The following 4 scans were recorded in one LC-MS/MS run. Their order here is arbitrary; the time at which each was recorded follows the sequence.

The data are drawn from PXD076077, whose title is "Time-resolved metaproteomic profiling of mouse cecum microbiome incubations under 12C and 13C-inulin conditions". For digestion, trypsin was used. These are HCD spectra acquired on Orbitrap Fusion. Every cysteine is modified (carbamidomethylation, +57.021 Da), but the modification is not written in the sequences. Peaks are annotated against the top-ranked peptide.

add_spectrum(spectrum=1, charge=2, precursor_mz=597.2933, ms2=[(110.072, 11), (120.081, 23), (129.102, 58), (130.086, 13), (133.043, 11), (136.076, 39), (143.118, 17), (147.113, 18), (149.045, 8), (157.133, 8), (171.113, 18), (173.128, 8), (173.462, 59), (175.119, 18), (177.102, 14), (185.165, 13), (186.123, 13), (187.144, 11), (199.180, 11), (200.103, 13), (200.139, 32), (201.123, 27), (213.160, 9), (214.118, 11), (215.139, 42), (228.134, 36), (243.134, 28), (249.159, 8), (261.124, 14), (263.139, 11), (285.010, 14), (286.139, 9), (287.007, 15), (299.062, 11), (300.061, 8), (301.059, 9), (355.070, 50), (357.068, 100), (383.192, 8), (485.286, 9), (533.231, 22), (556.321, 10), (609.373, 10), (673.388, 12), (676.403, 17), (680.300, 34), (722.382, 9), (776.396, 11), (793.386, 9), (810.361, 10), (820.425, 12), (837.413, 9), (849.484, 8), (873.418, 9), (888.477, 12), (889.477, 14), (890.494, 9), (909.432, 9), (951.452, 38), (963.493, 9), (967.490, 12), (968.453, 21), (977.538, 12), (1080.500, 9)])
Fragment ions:
- Imm-F, 120.081
- y1+, 175.119
- a2+, 215.139
- b2+, 243.134
- b4-H2O+, 383.192
- y5+, 533.231
- y6+, 680.300
- y7+, 793.386
- y9+, 951.452
- y10+, 1080.500
Suggested sequence: IEGTLFGN[+0.9840]GER, probability 0.90
Eluted at 35.8 min

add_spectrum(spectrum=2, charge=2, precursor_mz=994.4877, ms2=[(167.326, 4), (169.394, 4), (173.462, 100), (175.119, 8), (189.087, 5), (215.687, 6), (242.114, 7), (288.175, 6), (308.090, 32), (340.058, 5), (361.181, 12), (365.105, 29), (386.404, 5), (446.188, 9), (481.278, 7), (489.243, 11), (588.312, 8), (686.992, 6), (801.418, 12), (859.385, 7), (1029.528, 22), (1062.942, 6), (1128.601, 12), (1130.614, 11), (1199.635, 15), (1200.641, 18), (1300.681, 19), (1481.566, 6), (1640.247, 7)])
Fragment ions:
- y1+, 175.119
- b2+, 189.087
- b3-H2O+, 242.114
- y3+, 361.181
- b5+, 446.188
- y4+, 489.243
- y5+, 588.312
- y7+, 801.418
- y9+, 1029.528
- y10+, 1128.601
- y11+, 1199.635
- y11+ isotope, 1200.641
- y12+, 1300.681
Suggested sequence: STAADNQTAVDINVVQGER, probability 0.99
Eluted at 36.6 min

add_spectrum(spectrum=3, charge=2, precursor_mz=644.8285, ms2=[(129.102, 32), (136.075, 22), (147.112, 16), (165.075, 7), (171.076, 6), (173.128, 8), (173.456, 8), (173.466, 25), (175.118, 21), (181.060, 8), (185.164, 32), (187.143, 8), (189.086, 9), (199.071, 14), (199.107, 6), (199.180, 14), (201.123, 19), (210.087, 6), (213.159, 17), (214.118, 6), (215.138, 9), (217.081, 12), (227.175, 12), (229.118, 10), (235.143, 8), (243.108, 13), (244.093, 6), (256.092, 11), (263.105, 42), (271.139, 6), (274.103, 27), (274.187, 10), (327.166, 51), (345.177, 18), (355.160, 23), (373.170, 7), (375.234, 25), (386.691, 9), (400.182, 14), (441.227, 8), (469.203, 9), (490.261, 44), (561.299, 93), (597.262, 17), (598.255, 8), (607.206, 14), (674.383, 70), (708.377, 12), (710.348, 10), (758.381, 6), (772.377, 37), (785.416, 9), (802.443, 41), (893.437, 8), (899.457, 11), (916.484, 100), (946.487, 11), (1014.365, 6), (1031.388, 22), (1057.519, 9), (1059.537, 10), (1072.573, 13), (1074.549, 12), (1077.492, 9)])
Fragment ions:
- internal-TV-CO, 173.128
- y1+, 175.118
- a2+, 189.086
- b2-H2O+, 199.071
- internal-TV, 201.123
- internal-VN, 214.118
- b2+, 217.081
- internal-NQ, 243.108
- b3-H2O+, 256.092
- internal-GVN, 271.139
- b3+, 274.103
- y2+, 274.187
- a4+, 345.177
- b4-H2O+, 355.160
- b4+, 373.170
- y3+, 375.234
- b5-H2O+, 469.203
- y4+, 490.261
- y5+, 561.299
- b6-H2O+, 597.262
- y6+, 674.383
- b7-H2O+, 710.348
- y7-NH3+, 785.416
- y7+, 802.443
- y8-NH3+, 899.457
- y8+, 916.484
- y10+, 1072.573
Suggested sequence: ESGVNQLADTVR, probability 0.99
Eluted at 29.5 min

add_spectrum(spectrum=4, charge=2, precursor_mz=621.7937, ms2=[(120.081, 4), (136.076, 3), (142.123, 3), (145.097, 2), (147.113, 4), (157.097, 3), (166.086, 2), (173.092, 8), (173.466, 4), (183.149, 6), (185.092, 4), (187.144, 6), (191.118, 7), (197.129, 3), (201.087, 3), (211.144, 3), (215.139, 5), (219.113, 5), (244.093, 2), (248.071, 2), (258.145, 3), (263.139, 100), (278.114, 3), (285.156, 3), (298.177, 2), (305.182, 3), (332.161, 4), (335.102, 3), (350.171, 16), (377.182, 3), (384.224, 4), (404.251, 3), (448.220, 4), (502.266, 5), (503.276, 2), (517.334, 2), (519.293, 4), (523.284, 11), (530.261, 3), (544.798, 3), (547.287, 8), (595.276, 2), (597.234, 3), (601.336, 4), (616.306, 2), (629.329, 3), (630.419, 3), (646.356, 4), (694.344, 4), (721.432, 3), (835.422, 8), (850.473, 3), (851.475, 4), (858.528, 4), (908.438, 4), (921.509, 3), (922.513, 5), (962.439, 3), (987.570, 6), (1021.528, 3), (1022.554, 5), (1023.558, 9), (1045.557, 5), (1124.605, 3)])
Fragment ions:
- Imm-F, 120.081
- Imm-Y, 136.076
- b2+, 157.097
- y1+, 166.086
- internal-SP, 185.092
- internal-SC, 248.071
- y2+, 263.139
- internal-NY, 278.114
- internal-GLN, 285.156
- y3-H2O+, 332.161
- internal-SCS, 335.102
- y3+, 350.171
- internal-NYV, 377.182
- b4+, 384.224
- internal-GLNY, 448.220
- a5+, 519.293
- b5-NH3+, 530.261
- b5+, 547.287
- y5+, 597.234
- b6-NH3+, 629.329
- b6+, 646.356
- b9-H2O+, 962.439
Suggested sequence: VGLNYVSCSPF, probability 0.99
Eluted at 62.7 min